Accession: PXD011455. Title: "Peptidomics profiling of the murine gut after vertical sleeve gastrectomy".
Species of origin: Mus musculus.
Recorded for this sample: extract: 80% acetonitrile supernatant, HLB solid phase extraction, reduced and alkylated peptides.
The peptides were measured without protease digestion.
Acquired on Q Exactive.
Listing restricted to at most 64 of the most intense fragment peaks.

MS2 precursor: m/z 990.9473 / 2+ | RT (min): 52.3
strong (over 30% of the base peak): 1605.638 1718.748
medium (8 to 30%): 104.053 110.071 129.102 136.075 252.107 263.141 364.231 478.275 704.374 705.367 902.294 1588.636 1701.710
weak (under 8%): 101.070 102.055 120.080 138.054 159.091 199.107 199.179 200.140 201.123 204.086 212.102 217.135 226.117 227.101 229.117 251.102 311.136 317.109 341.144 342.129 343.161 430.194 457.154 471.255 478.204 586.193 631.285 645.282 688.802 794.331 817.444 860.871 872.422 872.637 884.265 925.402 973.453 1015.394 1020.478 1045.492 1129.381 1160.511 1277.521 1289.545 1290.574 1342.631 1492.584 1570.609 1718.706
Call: IIHNPEPEDDESNDLML (almost certain)
Modifications: none | Calculated mass: 1979.8782 Da | Mass error: +0.9 ppm | Bond coverage: 10 of 16 | Source protein: Kallikrein 1-related peptidase b11 (Klk1b11, P15946) | Measured neutral mass: 1979.880 Da | Residues whose order the peaks leave open: I1-H3, P5-E6, P7-D9, N13-D14
Identified fragments: 102.055 E immonium, 104.053 M immonium, 110.071 H immonium, 199.107 internal-PE-CO, 199.179 a2, 201.123 internal-DL-CO, 212.102 internal-NP, 227.101 internal-PE, 229.117 internal-DL, 252.107 internal-HN, 263.141 y2, 317.109 internal-SND, 341.144 internal-NPE, 342.129 internal-PED, 343.161 internal-NDL, 364.231 b3, 430.194 internal-SNDL, 457.154 internal-PEDD, 478.204 internal-HNPE, 478.275 b4, 586.193 internal-PEDDE, 645.282 b11++, 688.802 b12++, 704.374 b6, 794.331 b14-H2O++, 925.402 b16++, 1045.492 b9, 1160.511 b10, 1277.521 y11, 1289.545 b11, 1588.636 b14-NH3, 1605.638 b14, 1701.710 b15-NH3, 1718.748 b15